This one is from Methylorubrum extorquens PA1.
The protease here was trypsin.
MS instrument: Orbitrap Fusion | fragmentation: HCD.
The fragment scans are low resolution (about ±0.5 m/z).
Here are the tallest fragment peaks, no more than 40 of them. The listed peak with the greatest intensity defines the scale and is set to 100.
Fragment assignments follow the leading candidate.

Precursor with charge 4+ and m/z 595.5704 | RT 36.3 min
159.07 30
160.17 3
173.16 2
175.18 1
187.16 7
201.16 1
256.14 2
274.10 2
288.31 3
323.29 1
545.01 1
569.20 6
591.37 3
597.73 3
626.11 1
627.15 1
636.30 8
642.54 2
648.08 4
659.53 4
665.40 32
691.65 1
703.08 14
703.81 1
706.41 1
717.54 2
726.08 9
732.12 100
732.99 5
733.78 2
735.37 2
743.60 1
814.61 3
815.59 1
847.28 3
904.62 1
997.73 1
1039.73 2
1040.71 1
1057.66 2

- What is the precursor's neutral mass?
  2378.252 Da, i.e. (m/z − 1.00728) × 4.

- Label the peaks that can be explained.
  - a(2), 159.07
- b(2), 187.16
- b(3)-H2O, 256.14
- y(2), 288.31
- y(10)++, 569.20
- precursor-H2O++++, 591.37
- y(11)++, 597.73
- y(18)+++, 636.30
- y(12)++, 648.08
- y(19)+++, 665.40
- y(20)+++, 703.08
- y(21)-H2O+++, 726.08
- y(21)+++, 732.12
- y(7), 814.61
- y(7) isotope, 815.59
- y(16)++, 847.28
- y(9), 1039.73
- y(9) isotope, 1040.71

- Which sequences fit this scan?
  SVSLSGRPTAETGPPKATPQEIR - confident, 99%

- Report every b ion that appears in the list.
  b2.

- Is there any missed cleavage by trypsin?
  1, on the C-terminal side of K16.

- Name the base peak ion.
  The peak at m/z 732.12 is the ion y(21)+++, which here means the last 21 residues (SLSGRPTAETGPPKATPQEIR), charge 3+.